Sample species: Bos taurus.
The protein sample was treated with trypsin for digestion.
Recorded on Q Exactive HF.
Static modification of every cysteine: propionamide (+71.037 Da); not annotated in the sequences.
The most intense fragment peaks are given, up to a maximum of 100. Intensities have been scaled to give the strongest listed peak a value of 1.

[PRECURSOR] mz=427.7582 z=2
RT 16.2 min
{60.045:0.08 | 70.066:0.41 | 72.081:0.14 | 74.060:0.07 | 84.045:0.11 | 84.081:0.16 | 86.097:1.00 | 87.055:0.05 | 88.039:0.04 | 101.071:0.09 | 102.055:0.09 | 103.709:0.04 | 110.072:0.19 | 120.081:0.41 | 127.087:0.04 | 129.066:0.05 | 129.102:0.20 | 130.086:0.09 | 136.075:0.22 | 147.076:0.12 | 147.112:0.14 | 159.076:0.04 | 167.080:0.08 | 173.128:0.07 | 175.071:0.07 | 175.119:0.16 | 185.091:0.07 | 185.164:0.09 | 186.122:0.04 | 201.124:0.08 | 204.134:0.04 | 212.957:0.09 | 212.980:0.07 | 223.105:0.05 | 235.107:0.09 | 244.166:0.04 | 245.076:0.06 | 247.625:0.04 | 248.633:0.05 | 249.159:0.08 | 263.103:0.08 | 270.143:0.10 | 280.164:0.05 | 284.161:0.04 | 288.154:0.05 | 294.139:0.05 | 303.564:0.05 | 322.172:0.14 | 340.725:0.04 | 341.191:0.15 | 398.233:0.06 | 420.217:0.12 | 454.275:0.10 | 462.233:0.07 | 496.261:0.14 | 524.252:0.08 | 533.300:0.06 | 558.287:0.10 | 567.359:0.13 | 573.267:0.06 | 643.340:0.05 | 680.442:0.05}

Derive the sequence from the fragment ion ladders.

The neutral mass of the precursor (m/z 427.7582, 2+) is 853.502 Da.

From the C-terminus, the y series, with water plus one proton (19.018) as its origin:
y1 147.112: +128.094 = K
y2 204.134: +57.022 = G
y3 341.191: +137.057 = H
y4 454.275: +113.084 = L/I
y5 567.359: +113.084 = L/I
y6 680.442: +113.083 = L/I
How far from the last y ion to MH+? 174.07 = a mass that would fit S + S

b series read N-terminus first; origin at a proton (1.007):
b? 175.071: +174.064 = a mass that would fit C(+71.04), or S + S
b? 288.154: +113.083 = L/I

That gives {174.064}LLLHGK; these steps do not settle the rest. Read L as L or I.

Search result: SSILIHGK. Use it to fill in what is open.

Gap 174.064 -> SS (174.064)
Calculated mass 853.502 Da; observed 853.502 Da.

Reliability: 0.99
Ions assigned: 86.097 = imm. L/I, 129.102 = y1-H2O, 110.072 = imm. H, 84.081 = imm. K-NH3, 341.191 = y3, 147.112 = y1, 567.359 = y5, 147.076 = a2, 270.143 = b3-H2O, 454.275 = y4, 130.086 = y1-NH3, 60.045 = a1, 175.071 = b2, 680.442 = y6, 288.154 = b3, 340.725 = y6++, 204.134 = y2, 186.122 = y2-H2O